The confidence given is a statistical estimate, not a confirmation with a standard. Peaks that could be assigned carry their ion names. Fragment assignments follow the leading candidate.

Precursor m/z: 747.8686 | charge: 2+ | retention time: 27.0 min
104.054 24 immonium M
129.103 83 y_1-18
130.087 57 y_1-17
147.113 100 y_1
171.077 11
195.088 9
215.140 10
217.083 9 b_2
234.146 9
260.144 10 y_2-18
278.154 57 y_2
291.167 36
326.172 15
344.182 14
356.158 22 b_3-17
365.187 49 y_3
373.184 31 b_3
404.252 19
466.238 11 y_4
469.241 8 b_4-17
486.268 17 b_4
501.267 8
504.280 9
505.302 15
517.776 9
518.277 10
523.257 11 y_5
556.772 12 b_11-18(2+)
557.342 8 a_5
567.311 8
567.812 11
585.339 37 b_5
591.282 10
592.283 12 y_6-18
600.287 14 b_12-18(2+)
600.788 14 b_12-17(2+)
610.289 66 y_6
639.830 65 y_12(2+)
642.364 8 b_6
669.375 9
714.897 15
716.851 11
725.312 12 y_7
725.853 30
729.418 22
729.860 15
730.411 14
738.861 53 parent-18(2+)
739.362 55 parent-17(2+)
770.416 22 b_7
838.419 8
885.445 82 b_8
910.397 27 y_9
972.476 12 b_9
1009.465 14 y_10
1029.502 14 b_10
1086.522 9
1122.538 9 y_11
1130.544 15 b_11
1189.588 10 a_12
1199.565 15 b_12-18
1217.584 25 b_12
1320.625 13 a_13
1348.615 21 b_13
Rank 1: TDRIVGQN(deam)SGTSMK, firm, 99%
PTMs: deamidation on N8; Formula: C59H103N19O24S; Theoretical neutral mass: 1493.7144 Da; Precursor error: +5.5 ppm; Explained intensity: 77%; From protein: Threonine synthase-like 1 (THNSL1, Q8IYQ7); Protein positions: 170-183; Species: Homo sapiens; Residues whose order the peaks leave open: T1-D2

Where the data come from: The sample analysed here came from Homo sapiens. Sample details: method: Q Exactive, LC-MS/MS. Digestion was done with trypsin. Tandem mass spectra were obtained by HCD.